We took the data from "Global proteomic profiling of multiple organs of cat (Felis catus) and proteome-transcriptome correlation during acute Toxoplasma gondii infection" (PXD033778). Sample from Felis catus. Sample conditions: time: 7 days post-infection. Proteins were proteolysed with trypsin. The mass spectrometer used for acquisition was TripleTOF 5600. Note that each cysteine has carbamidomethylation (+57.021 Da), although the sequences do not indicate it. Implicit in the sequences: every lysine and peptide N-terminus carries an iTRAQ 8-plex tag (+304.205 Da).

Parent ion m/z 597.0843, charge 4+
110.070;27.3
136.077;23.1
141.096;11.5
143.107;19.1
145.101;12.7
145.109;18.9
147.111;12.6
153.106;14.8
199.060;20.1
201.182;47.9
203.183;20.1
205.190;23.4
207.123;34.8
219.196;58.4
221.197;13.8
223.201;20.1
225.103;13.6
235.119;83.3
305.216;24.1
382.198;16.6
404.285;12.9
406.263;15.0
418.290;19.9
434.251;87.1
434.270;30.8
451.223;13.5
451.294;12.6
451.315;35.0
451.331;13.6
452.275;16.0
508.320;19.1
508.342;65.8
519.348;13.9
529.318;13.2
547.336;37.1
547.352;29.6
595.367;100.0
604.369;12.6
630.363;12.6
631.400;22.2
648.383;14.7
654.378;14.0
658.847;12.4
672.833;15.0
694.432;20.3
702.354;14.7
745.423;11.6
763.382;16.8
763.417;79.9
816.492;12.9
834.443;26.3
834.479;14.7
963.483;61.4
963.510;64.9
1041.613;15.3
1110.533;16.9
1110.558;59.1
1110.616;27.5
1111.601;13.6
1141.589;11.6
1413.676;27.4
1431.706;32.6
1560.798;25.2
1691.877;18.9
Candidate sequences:
1) ELTDAEFPHSFLVSGK, high, 90%
Mods: only the fixed ones | Chemical formula: C95[13C]14H169N25[15N]2O32 | Matched intensity: 52% | Bonds covered: 13 of 15 | Species: Felis catus | Observed mass: 2384.308 Da
Annotation:
110.070 immonium H
207.123 internal-PH-CO
235.119 internal-PH
406.263 a1
434.251 b1
451.315 y1
508.342 y2
519.348 a2
529.318 b2-H2O
547.336 b2
595.367 y3
630.363 b3-H2O
648.383 b3
672.833 b9^2
694.432 y4
763.417 b4
834.443 b5
963.483 b6
1041.613 y7
1110.558 b7
1413.676 b10-H2O
1431.706 b10
1691.877 b12